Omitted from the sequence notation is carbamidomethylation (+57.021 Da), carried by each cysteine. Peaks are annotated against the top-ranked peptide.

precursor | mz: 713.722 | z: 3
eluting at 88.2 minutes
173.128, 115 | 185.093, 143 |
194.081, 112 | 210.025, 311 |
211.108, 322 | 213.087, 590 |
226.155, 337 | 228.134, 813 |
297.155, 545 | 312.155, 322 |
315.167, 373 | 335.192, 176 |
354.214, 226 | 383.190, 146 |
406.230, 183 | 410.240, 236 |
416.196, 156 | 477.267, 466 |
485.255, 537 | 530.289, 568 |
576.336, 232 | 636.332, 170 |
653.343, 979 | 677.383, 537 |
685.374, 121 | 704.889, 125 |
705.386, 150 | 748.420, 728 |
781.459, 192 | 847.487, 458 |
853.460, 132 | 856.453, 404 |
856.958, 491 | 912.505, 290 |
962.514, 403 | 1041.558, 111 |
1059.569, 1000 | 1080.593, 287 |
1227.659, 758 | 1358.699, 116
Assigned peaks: int PD-CO at 185.093, b2-NH3 at 211.108, int PD at 213.087, int PK at 226.155, b2 at 228.134, b3-H2O at 297.155, int PDV at 312.155, b3 at 315.167, y3 at 335.192, int PKQ at 354.214, int APDV at 383.190, y4 at 406.230, b4-H2O at 410.240, y5 at 477.267, int PKQM at 485.255, y11²⁺ at 530.289, y6 at 576.336, int PKQMPA at 653.343, y7 at 677.383, y8 at 748.420, b7 at 781.459, y9 at 847.487, y17²⁺ at 856.453, y17²⁺ iso1 at 856.958, b8 at 912.505, y10 at 962.514, y11-H2O at 1041.558, y11 at 1059.569, b10 at 1080.593, y13 at 1227.659, y14 at 1358.699
Peptide: VQSIPKQMPAPDVATVAATSK - confident
Mods: none; Matched intensity: 90%; Bond coverage: 14 of 20; Measured neutral mass: 2138.144 Da; Order not shown by the fragments: V1-Q2, P5-Q7, P9-A10, T19-K21

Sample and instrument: Species in the dataset: Leishmania tarentolae and Trypanosoma cruzi cruzi. Proteins were subjected to digestion with trypsin. Spectra were acquired on Q Exactive.